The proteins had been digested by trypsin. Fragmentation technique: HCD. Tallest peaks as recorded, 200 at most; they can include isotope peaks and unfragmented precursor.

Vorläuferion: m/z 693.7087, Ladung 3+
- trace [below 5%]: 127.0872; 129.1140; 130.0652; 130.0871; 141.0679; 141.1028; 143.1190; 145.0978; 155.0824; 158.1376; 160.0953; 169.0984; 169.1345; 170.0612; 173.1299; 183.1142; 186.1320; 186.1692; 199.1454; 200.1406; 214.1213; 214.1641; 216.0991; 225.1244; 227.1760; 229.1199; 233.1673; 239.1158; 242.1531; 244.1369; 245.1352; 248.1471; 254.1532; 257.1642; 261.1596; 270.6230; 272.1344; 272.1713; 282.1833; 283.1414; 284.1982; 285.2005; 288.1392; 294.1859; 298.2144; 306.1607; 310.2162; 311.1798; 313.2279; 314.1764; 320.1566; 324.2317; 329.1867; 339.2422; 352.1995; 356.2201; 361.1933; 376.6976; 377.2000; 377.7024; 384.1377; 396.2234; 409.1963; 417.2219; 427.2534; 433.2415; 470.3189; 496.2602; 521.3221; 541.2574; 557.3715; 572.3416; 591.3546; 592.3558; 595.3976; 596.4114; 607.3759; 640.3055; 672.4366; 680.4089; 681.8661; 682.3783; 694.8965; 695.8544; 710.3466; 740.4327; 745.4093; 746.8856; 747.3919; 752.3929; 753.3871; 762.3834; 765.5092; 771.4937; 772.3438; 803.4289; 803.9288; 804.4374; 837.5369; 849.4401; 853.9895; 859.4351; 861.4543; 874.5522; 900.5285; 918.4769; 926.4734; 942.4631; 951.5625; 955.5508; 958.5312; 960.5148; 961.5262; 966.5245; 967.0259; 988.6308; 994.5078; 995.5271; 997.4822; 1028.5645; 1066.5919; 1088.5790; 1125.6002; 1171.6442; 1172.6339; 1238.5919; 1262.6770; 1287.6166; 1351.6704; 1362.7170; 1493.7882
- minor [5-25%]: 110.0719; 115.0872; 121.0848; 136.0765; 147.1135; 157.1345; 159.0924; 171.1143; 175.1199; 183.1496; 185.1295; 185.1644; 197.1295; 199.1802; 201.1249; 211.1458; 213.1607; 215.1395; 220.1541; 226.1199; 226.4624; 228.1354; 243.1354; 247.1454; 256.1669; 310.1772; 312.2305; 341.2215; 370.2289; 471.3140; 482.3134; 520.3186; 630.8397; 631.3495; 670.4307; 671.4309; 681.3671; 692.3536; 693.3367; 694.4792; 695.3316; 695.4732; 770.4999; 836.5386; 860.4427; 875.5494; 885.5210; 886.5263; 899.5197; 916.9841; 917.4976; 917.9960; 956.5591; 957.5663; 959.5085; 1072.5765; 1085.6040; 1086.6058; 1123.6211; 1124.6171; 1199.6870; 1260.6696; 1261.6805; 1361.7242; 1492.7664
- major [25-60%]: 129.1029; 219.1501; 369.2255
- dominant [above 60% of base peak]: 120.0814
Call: FVGGIIMTHGDDAGLLLPPR
How sure: very strong
Other contenders: none
Mods: none
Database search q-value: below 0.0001
Precursor neutral mass: 2078.104 Da
Matched peaks:
110.0719 → H immonium
120.0814 → F immonium
121.0848 → F immonium isotope
129.1140 → R immonium
175.1199 → y1+
214.1213 → internal VGG
219.1501 → a2+
220.1541 → a2+ isotope
228.1354 → internal GGI
242.1531 → internal AGL
247.1454 → b2+
248.1471 → b2+ isotope
272.1713 → y2+
284.1982 → internal GII
324.2317 → internal LLP
341.2215 → internal GGII
352.1995 → y3-NH3+
361.1933 → b4+
369.2255 → y3+
370.2289 → y3+ isotope
482.3134 → y4+
595.3976 → y5+
630.8397 → y12++
681.3671 → y13++
681.8661 → y13++ isotope
746.8856 → y14++
747.3919 → y14++ isotope
765.5092 → y7+
803.4289 → y15++
803.9288 → y15++ isotope
804.4374 → y15++ 2nd isotope
836.5386 → y8+
837.5369 → y8+ isotope
916.9841 → y18++
951.5625 → y9+
966.5245 → y19++
967.0259 → y19++ isotope
995.5271 → b10-H2O+
1066.5919 → y10+
1123.6211 → y11+
1124.6171 → y11+ isotope
1260.6696 → y12+
1261.6805 → y12+ isotope
1262.6770 → y12+ 2nd isotope
1361.7242 → y13+
1362.7170 → y13+ isotope
1492.7664 → y14+